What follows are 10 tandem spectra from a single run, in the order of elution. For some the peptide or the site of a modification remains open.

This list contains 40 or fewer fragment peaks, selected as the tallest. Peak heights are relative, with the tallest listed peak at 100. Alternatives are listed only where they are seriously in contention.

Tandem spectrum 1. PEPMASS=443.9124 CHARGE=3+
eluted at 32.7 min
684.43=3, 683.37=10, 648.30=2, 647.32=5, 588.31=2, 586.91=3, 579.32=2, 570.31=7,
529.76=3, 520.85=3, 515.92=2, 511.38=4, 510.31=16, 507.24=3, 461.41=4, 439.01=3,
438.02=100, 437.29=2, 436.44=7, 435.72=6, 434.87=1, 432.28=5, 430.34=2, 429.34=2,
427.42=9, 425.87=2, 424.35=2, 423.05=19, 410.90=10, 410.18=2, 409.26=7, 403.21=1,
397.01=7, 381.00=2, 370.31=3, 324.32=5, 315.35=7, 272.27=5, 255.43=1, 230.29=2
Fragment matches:
- 272.27: y2
- 324.32: y5++
- 409.26: y3
- 410.18: y3 iso1
- 410.90: b5++
- 438.02: precursor-H2O+++
- 461.41: b6++
- 510.31: y4
- 511.38: y4 iso1
- 529.76: b7++
- 570.31: b3
- 647.32: y5
- 648.30: y5 iso1
- 683.37: b4
- 684.43: b4 iso1
Likeliest peptide: (+229.16)-PNQ(+0.98)LHTHPR (confidence 65%); alternatively (+229.16)-PN(+0.98)QLHTHPR (confidence 30%)
Protein match: Importin subunit alpha-2 (PAPYR_2964, A0ABQ8UQL1); Residues: 2-10; Measured neutral mass: 1328.715 Da

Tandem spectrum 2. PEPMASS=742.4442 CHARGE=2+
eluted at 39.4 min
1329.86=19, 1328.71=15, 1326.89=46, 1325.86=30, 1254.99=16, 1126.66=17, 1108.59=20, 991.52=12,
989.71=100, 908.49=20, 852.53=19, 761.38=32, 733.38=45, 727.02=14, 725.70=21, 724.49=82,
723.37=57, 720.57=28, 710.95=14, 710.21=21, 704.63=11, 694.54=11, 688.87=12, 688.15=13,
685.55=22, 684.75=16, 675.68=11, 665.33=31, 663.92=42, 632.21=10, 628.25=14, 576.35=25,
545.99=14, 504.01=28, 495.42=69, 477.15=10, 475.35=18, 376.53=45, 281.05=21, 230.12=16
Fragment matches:
- 475.35: y2
- 495.42: b2 or y6++
- 576.35: y3
- 723.37: y4
- 733.38: precursor-H2O++
- 761.38: b4
- 852.53: y5
- 908.49: b5
- 989.71: y6
- 991.52: b6-H2O
- 1108.59: b7
- 1126.66: y7
Likeliest peptide: K(+229.16)HHEFTVK(+229.16) (confidence 85%); alternatively (+229.16)-KHHEFTVK(+229.16) (confidence 15%)
Protein match: 40S ribosomal protein S6 (PAPYR_10162, A0ABQ8UC79); Residues: 184-191; Measured neutral mass: 1482.874 Da

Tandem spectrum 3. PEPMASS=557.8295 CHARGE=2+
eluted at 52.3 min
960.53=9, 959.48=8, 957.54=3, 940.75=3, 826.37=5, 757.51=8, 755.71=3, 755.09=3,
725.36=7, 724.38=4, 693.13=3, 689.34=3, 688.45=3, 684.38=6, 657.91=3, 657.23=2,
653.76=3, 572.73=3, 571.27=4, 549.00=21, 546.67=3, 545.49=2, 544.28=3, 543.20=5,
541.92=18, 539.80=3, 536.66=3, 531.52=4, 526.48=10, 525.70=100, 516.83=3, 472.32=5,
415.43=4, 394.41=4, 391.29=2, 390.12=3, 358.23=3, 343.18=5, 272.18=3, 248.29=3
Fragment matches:
- 272.18: y3-NH3
- 343.18: y4-NH3
- 358.23: b1
- 472.32: b2
- 543.20: a3
- 549.00: precursor-H2O++
- 571.27: b3
- 684.38: b4
- 757.51: y8
- 826.37: b6
Likeliest peptide: (+229.16)-QNVLAAGGR (confidence 99%)
Protein match: polynucleotide adenylyltransferase (PAPYR_7757, A0ABQ8UFN2); Residues: 160-168; Measured neutral mass: 1113.644 Da

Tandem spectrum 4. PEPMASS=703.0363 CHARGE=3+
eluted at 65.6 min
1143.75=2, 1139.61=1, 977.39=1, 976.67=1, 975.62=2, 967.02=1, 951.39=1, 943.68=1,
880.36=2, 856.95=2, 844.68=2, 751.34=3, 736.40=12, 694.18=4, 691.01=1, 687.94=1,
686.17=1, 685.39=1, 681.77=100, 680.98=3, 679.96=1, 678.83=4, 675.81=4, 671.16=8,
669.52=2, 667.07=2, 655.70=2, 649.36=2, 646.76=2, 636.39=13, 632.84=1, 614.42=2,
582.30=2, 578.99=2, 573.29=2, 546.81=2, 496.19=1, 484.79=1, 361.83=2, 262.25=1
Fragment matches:
- 578.99: b6++
- 614.42: b7++
- 636.39: y6
- 678.83: b8++
- 736.40: b9++
- 751.34: y7
Likeliest peptide: (+229.16)-K(+229.16)YM(+15.99)ASTAEN(+0.98)GALYGR (confidence 99%)
Protein match: Profilin (PAPYR_7063, A0ABQ8UHU8); Residues: 85-99; Measured neutral mass: 2106.087 Da

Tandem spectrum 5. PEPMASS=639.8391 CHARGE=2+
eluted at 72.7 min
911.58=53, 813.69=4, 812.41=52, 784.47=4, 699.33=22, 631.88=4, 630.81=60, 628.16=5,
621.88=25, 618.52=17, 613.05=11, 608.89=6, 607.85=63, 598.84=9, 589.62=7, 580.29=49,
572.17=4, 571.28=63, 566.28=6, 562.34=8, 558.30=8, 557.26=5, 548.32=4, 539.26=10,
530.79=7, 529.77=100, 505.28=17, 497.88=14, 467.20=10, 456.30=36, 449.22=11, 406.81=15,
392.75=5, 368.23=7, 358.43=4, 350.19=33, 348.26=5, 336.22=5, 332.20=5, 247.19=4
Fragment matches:
- 368.23: y3
- 406.81: b5++
- 449.22: y4-H2O
- 456.30: b6++
- 467.20: y4
- 505.28: b2
- 529.77: b7++
- 562.34: b3
- 580.29: y5
- 630.81: precursor-H2O++
- 699.33: b4
- 784.47: a5
- 812.41: b5
- 911.58: b6
Likeliest peptide: (+229.16)-QFGHIVM(+15.99)TT (confidence 99%)
Protein match: 40S ribosomal protein S15a (PAPYR_7489, A0ABQ8UJZ8); Residues: 98-106; Measured neutral mass: 1277.664 Da

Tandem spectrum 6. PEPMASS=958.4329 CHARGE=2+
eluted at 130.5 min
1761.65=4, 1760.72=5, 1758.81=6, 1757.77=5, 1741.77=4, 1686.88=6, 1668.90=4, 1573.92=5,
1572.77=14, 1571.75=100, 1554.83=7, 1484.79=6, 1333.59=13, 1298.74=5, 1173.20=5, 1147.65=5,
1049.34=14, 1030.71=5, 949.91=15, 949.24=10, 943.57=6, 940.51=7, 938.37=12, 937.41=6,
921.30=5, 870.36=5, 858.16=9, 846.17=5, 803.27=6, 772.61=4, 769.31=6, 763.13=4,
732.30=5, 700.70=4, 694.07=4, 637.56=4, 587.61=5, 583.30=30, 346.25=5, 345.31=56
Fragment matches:
- 345.31: b1
- 583.30: y5
- 732.30: b4
- 769.31: y7
- 937.41: y8-H2O
- 938.37: y8-NH3
- 943.57: b6-H2O
- 949.24: precursor-H2O++
- 1147.65: b7
- 1298.74: y11
- 1333.59: b9
- 1484.79: y12
- 1554.83: y13-NH3
- 1571.75: y13
- 1572.77: y13 iso1
- 1741.77: b13
Likeliest peptide: (+229.16)-N(+0.98)SWNNDWGEGGFFR (confidence 98%)
Protein match: Cathepsin B (PAPYR_4682, A0ABQ8UM78); Residues: 305-318; Measured neutral mass: 1914.851 Da

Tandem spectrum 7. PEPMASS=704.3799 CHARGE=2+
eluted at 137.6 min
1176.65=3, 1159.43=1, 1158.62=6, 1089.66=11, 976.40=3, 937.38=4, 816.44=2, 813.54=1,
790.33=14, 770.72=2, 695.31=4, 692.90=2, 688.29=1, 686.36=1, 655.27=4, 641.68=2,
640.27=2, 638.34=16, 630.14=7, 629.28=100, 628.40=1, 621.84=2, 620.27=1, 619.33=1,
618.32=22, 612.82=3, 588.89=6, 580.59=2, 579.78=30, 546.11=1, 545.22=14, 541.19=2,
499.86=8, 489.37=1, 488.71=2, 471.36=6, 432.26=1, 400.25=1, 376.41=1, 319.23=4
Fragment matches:
- 319.23: y3
- 471.36: b3
- 618.32: b4
- 619.33: b4 iso1
- 695.31: precursor-H2O++
- 790.33: y7
- 937.38: y8
- 976.40: b7
- 1089.66: b8
- 1158.62: b9-H2O
- 1159.43: b9-H2O iso1
- 1176.65: b9
Likeliest peptide: (+229.16)-GIAFPTC(+57.02)ISVN (confidence 99%)
Protein match: ERBB-3 BINDING PROTEIN 1 (PAPYR_8289, A0ABQ8UAZ9); Residues: 157-167; Measured neutral mass: 1406.745 Da

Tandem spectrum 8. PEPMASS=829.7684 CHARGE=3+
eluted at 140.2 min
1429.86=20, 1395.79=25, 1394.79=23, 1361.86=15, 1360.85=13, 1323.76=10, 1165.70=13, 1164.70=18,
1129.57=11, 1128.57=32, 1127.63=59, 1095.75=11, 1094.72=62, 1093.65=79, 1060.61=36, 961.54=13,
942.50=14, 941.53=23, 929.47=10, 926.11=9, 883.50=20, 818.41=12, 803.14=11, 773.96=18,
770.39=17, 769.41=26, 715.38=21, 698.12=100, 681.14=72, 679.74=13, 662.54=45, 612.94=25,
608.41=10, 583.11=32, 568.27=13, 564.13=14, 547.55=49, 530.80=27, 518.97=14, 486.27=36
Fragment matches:
- 486.27: y4
- 547.55: y10++
- 583.11: y11++
- 612.94: b8++
- 662.54: b9++
- 681.14: y13++
- 698.12: b10++
- 769.41: y7
- 773.96: y14++
- 803.14: b12++
- 883.50: y8
- 941.53: b6
- 942.50: b6 iso1
- 1093.65: y10
- 1094.72: y10 iso1
- 1127.63: b7
- 1128.57: b7 iso1
- 1164.70: y11
- 1165.70: y11 iso1
- 1323.76: b9
- 1360.85: y13
- 1394.79: b10
- 1395.79: b10 iso1
Likeliest peptide: (+229.16)-TSYSIC(+57.02)WPVAPINPGEPLTR (confidence 90%)
Protein match: Tubulin-tyrosine ligase (PAPYR_4157, A0ABQ8UKM7); Residues: 1426-1445; Measured neutral mass: 2486.283 Da

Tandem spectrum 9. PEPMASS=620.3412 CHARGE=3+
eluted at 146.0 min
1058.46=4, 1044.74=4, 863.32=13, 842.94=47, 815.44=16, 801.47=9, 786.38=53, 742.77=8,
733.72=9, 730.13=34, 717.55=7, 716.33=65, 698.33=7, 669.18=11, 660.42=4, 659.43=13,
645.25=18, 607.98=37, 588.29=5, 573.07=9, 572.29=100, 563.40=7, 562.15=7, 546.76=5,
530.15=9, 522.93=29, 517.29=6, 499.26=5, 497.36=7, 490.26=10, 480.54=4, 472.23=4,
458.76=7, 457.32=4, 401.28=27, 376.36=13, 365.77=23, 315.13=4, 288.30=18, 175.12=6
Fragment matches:
- 175.12: y1
- 288.30: y2
- 365.77: b6++
- 376.36: a2
- 401.28: y3
- 458.76: b8++
- 472.23: y8++
- 499.26: b3-H2O
- 517.29: b3
- 522.93: b9++
- 530.15: y4 or y9++
- 572.29: b10++
- 588.29: b4
- 607.98: b11++
- 645.25: y5
- 659.43: b5
- 660.42: b5 iso1
- 698.33: y6-H2O
- 716.33: y6
- 730.13: b13++
- 786.38: b14++
- 801.47: b7
- 815.44: y7
- 842.94: b15++
- 1044.74: b9
- 1058.46: y9
Likeliest peptide: (+229.16)-SSIAAAADQVADQ(+0.98)LLR (confidence 95%)
Measured neutral mass: 1858.002 Da

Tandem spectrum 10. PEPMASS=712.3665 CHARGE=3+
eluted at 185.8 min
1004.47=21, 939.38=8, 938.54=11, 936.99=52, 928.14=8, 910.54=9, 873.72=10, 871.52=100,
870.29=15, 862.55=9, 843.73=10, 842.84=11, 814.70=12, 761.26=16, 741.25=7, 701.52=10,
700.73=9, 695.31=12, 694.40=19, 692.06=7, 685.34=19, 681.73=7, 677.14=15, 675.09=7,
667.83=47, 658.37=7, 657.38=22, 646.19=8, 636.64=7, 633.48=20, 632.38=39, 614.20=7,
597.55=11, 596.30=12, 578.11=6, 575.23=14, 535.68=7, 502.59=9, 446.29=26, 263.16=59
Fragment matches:
- 263.16: y2
- 575.23: b3-H2O
- 614.20: y5
- 761.26: b11++ or b5-NH3
- 842.84: b12++
- 862.55: b13-H2O++
- 870.29: y7
- 871.52: b13++
- 928.14: b14-H2O++
- 936.99: b14++
- 1004.47: b7
Likeliest peptide: (+229.16)-YSIQGIINFQQYGMPF (confidence 90%)
Protein match: Maltase (PAPYR_2976, A0ABQ8UVG1); Residues: 571-586; Measured neutral mass: 2134.078 Da

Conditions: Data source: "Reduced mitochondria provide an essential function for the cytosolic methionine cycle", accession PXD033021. Taxonomy: Paratrimastix pyriformis. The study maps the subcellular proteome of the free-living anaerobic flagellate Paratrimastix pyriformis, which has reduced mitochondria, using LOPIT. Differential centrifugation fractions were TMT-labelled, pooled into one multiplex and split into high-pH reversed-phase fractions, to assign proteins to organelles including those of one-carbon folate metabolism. Proteolysis: trypsin. Instrument: Orbitrap Fusion, CID. Fragments were measured at unit resolution, so match them within 0.5 m/z.